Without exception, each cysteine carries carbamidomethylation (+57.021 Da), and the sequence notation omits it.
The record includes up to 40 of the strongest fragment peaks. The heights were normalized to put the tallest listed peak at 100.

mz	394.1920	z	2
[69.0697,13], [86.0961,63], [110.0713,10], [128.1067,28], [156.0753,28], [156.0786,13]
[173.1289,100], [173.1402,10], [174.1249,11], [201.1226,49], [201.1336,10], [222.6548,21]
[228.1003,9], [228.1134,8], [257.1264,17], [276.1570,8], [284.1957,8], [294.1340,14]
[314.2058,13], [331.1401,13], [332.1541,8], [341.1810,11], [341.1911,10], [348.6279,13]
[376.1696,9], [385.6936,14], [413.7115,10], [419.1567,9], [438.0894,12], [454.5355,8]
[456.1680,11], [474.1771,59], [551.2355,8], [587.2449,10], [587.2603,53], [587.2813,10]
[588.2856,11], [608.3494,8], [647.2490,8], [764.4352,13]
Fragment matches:
86.0961 → immonium L/I
110.0713 → immonium H
156.0753 → y1
173.1289 → a2
201.1226 → b2
257.1264 → y2
284.1957 → int(LLG)
294.1340 → y5(2+)
314.2058 → b3
456.1680 → y4-H2O
474.1771 → y4
587.2603 → y5
Candidate: SLLGCTH [80%]; alternatively something unlisted [20%]

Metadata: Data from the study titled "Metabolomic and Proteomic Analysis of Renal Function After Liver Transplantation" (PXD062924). Species sampled: Homo sapiens. Conditions of this sample: run type: pooled QC; method: iterative MS/MS, 8 µl injection, HSA/immunoglobulin depleted. The proteins had been digested by trypsin. The fragmentation method was CID.